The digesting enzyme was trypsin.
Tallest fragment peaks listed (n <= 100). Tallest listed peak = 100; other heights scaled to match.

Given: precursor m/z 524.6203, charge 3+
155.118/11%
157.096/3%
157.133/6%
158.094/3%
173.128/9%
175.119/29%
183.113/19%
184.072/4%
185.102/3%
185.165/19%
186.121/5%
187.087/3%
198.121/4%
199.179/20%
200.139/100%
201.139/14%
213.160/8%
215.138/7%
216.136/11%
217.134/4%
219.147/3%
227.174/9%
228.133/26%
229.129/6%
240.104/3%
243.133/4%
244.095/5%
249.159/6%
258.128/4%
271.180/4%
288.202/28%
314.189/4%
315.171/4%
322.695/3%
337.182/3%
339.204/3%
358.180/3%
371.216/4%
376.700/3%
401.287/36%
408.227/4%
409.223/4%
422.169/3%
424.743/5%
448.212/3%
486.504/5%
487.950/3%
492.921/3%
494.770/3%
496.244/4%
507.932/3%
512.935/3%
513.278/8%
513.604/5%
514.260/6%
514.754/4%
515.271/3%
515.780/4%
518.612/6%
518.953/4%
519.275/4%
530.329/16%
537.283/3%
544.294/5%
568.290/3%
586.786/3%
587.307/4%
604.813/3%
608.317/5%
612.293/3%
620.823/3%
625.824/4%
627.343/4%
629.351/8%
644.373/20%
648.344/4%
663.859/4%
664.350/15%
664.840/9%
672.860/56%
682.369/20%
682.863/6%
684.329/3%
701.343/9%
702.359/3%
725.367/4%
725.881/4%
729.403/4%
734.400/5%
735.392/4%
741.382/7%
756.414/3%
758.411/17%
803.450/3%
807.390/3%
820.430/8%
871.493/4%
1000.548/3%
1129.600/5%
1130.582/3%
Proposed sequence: NLSKEELNNEILR 0.99
PTMs: none
Formula: C66H114N20O24
Calculated mass: 1570.8315 Da
Matched intensity: 57%
Cleavages seen: 12 of 12
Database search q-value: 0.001
Neutral mass: 1570.839 Da
Matched peaks: 175.12 -> y1, 288.20 -> y2, 401.29 -> y3, 530.33 -> y4, 644.37 -> y5, 322.70 -> y5^2, 758.41 -> y6, 871.49 -> y7, 1000.55 -> y8, 1129.60 -> y9, 629.35 -> y10^2, 672.86 -> y11^2, 729.40 -> y12^2, 228.13 -> b2, 315.17 -> b3, 701.34 -> b6, 158.09 -> y1-NH3, 271.18 -> y2-NH3, 627.34 -> y5-NH3, 741.38 -> y6-NH3, 620.82 -> y10-NH3^2, 663.86 -> y11-H2O^2, 664.35 -> y11-NH3^2, 684.33 -> b6-NH3, 200.14 -> a2, 518.61 -> precursor-H2O^3, 199.18 -> internal-IL-CO, 215.14 -> internal-EL-CO, 216.14 -> internal-SK, 227.17 -> internal-IL, 243.13 -> internal-EL, 244.10 -> internal-NE